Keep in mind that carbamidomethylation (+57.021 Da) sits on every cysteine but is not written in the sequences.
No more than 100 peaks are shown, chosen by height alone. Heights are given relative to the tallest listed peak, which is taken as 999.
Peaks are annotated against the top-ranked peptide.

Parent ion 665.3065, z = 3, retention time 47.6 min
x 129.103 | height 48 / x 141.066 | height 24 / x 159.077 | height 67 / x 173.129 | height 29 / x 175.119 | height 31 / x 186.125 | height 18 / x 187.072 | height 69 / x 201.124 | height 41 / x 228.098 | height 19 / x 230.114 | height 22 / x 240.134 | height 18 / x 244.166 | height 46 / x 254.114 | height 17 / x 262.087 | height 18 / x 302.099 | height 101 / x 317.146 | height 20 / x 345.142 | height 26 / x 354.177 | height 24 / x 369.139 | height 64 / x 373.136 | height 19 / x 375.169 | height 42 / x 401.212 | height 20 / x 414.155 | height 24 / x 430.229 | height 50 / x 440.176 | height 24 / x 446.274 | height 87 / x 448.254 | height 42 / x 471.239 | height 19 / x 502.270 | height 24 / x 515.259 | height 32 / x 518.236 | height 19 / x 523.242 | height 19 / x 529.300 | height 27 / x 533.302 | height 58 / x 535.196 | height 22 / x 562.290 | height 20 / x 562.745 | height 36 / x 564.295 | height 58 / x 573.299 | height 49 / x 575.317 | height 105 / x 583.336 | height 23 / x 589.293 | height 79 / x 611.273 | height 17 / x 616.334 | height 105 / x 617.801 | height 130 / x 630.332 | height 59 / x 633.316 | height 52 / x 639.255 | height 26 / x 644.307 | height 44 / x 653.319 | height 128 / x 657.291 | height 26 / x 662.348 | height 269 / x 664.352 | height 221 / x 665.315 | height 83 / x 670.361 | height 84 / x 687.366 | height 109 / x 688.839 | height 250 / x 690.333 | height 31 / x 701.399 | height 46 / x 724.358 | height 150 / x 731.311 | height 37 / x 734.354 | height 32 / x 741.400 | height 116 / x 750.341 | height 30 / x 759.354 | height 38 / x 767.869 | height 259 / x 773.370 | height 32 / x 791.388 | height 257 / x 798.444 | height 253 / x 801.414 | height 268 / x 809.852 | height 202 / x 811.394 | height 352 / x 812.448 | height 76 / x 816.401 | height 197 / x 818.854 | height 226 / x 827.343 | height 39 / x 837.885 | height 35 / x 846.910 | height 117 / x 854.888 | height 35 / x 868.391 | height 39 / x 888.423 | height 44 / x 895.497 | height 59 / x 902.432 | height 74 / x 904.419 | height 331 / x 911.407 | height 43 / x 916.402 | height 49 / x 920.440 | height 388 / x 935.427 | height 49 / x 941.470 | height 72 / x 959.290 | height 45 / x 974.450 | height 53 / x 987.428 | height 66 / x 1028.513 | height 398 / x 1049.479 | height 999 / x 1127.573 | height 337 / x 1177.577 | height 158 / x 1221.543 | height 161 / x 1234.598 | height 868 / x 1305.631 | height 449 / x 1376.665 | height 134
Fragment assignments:
m/z 1049.479: y(9)
m/z 1234.598: y(11)
m/z 1305.631: y(12)
m/z 920.440: y(8)
m/z 811.394: y(16)++
m/z 904.419: y(18)++
m/z 662.348: y(6)
m/z 767.869: y(15)++
m/z 791.388: y(7)
m/z 688.839: y(13)++
m/z 1177.577: y(10)
m/z 724.358: y(14)++
m/z 1376.665: y(13)
m/z 617.801: y(11)++
m/z 653.319: y(12)++
m/z 846.910: y(17)++
m/z 575.317: y(5)
m/z 302.099: b(3)
m/z 446.274: y(4)
m/z 589.293: y(10)++
m/z 902.432: y(8)-H2O
m/z 187.072: b(2)
m/z 159.077: a(2)
m/z 644.307: y(12)-H2O++
m/z 201.124: internal SL
m/z 759.354: y(15)-NH3++
m/z 175.119: y(1)
m/z 173.129: internal SL-CO
m/z 345.142: a(4)
m/z 230.114: internal SAA
m/z 317.146: internal ASSA
m/z 373.136: b(4)
m/z 186.125: internal GK
First choice: GEDASSAAAGKEEESESLAR (very high, 99%)
Modifications: none
Chemical formula: C78H128N24O37
Calculated monoisotopic mass: 1992.8872 Da
Matched intensity: 56%
Cleavages seen: 16 of 19
Protein's organism: Toxoplasma gondii
Order not shown by the fragments: G1-E2, S17-A19

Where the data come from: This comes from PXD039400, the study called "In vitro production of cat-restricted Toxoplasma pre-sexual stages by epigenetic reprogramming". Species in the dataset: Homo sapiens and Toxoplasma gondii RH. Experimental condition: strain: RH AP2XII-1 mAID / AP2XI-2 mAID; material: infected human foreskin fibroblast cells; genotype: AP2XII-1 and AP2XI-2 conditional double knockdown (auxin-inducible degron); treatment: indole-3-acetic acid (AP2 depletion); time: 48 h; medium: DMEM with 10% fetal bovine serum. Protease for the digest: trypsin. Note that the instrument was Q Exactive HF.